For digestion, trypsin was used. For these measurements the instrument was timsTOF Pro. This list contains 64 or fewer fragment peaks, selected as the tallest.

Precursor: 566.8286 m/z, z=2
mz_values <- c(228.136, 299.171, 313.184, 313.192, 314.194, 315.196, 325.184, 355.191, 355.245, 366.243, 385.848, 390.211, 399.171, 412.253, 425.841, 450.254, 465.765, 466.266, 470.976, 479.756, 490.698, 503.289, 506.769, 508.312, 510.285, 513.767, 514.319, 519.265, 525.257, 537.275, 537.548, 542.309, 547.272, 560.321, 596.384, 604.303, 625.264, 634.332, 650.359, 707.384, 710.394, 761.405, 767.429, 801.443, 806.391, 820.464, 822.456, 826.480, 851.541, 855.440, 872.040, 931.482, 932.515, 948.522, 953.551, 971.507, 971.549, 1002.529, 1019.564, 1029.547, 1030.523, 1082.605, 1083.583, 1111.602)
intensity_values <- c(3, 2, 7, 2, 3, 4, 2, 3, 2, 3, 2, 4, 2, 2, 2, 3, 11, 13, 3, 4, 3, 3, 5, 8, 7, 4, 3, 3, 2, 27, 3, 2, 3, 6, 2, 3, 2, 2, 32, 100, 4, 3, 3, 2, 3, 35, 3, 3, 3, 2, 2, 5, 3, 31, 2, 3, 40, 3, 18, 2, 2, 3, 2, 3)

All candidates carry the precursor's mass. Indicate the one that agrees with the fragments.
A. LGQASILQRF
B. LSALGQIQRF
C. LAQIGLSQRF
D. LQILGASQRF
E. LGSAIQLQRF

C; LAQIGLSQRF. Series b and y, matched ions: 4 for A, 4 for B, 10 for C, 5 for D and 3 for E.

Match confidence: very high
Ion assignments: y3 at 450.25 | y4 at 537.28 | y5 at 650.36 | y6 at 707.38 | y7 at 820.46 | y8 at 948.52 | y9 at 1019.56 | y9++ at 510.29 | b3 at 313.18 | b6 at 596.38 | y4-H2O at 519.27 | y8-NH3 at 931.48 | y8-H2O++ at 465.77 | y9-NH3 at 1002.53 | b5-NH3 at 466.27 | internal-QIG at 299.17 | internal-QIGL at 412.25